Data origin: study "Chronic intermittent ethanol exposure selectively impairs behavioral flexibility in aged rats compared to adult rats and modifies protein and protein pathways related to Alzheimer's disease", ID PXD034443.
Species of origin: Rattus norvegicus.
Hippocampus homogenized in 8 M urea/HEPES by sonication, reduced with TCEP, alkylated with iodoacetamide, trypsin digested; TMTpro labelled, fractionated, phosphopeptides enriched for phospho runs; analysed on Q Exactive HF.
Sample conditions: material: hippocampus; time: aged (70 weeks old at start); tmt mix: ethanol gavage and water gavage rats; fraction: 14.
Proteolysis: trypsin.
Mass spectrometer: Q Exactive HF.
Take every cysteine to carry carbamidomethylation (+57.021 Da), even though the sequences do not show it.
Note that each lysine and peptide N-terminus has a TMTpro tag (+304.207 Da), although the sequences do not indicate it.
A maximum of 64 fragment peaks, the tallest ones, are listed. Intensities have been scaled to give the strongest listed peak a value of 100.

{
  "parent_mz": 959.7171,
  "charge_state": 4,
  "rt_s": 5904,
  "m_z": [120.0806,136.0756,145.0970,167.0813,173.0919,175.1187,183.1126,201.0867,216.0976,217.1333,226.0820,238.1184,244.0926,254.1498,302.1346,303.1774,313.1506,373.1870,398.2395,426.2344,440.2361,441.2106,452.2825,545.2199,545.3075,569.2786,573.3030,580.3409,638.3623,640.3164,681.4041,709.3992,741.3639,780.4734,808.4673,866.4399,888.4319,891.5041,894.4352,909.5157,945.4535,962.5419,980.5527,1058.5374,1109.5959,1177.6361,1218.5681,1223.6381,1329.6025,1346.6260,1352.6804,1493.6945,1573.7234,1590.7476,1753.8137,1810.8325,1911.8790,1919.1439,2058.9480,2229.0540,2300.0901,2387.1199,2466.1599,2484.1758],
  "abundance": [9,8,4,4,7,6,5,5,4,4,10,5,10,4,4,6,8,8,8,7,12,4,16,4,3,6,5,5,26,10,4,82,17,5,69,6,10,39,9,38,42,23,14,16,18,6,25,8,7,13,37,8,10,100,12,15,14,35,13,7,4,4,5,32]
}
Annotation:
175.1187: y1
303.1774: y2
440.2361: y3
569.2786: y4
640.3164: y5
741.3639: y6
888.4319: y7
945.4535: y8
1058.5374: y9
1218.5681: y10
1346.6260: y11
1493.6945: y12
1590.7476: y13
1753.8137: y14
1810.8325: y15
1911.8790: y16
2058.9480: y17
2229.0540: y19
2300.0901: y20
2387.1199: y21
2484.1758: y22
452.2825: b1
638.3623: b2
709.3992: b3
808.4673: b4
909.5157: b5
980.5527: b6
1109.5959: b7
1223.6381: b8
1352.6804: b9
1329.6025: y11-NH3
1573.7234: y13-NH3
2466.1599: y22-H2O
891.5041: b5-H2O
962.5419: b6-H2O
681.4041: a3
780.4734: a4
145.0970: internal-TA-CO
173.0919: internal-TA
201.0867: internal-AE
216.0976: internal-SAG
226.0820: internal-EN-H2O
244.0926: internal-EN
302.1346: internal-TAE
313.1506: internal-PSAG
373.1870: internal-PFQ
426.2344: internal-PSAGL
573.3030: internal-PSAGLF
120.0806: immonium F
136.0756: immonium Y
Plausible peptides:
1. FWAVTAENEPSAGLFTGYPFQCLGFTAEHQR, high, 99%
Calculated mass: 3834.8425 Da; Bond coverage: 29 of 30; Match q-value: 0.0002; Protein: Glucosylceramidase (Gba1, B2RYC9); Position in protein: 246-276; Observed mass: 3834.839 Da